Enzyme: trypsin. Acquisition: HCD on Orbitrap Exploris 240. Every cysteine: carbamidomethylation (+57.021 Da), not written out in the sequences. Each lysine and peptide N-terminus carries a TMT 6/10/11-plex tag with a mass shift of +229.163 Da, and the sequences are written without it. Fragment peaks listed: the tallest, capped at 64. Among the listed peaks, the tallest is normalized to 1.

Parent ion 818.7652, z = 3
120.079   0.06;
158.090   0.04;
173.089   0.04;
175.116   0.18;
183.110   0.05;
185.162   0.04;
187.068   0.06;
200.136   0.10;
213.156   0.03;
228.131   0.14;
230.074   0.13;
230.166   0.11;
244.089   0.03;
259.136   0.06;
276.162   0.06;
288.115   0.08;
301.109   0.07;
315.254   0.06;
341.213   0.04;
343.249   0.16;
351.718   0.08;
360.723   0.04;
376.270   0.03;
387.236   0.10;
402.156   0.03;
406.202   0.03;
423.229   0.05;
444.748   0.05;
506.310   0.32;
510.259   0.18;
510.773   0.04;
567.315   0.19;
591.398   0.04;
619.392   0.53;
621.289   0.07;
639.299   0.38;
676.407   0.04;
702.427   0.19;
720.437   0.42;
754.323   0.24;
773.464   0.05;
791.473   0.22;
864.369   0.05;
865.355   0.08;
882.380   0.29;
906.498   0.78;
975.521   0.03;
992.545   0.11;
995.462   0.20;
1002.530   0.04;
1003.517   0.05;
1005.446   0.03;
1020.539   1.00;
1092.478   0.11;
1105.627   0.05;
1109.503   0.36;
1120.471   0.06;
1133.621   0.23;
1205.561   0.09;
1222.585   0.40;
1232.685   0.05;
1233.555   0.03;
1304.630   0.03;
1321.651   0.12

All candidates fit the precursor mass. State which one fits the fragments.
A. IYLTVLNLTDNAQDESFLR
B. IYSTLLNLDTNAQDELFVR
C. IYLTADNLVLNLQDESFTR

Chosen: C (IYLTADNLVLNLQDESFTR). Matched b and y ions by option: 5 for A, 3 for B and 20 for C.

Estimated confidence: secure
Matched peaks: 120.079: immonium F | 158.090: y1-NH3 | 173.089: int. TA | 175.116: y1 | 185.162: int. LV-CO | 187.068: int. AD | 200.136: int. NL-CO | 213.156: int. LV | 228.131: int. NL | 230.074: int. DN | 230.166: cleaved tag | 244.089: int. QD | 259.136: y2-NH3 | 276.162: y2 | 288.115: int. TAD | 301.109: int. ADN | 315.254: a1 | 341.213: int. LNL | 343.249: b1 | 402.156: int. TADN | 406.202: y3-NH3 | 423.229: y3 | 506.310: b2 | 510.259: y4 | 591.398: a3 | 619.392: b3 | 621.289: y5-H2O | 639.299: y5 | 702.427: b4-H2O | 720.437: b4 | 754.323: y6 | 773.464: b5-H2O | 791.473: b5 | 864.369: y7-H2O | 865.355: y7-NH3 | 882.380: y7 | 906.498: b6 | 992.545: a7 | 995.462: y8 | 1002.530: b7-H2O | 1003.517: b7-NH3 | 1020.539: b7 | 1092.478: y9-NH3 | 1105.627: a8 | 1109.503: y9 | 1133.621: b8 | 1205.561: y10-NH3 | 1222.585: y10 | 1232.685: b9 | 1304.630: y11-NH3 | 1321.651: y11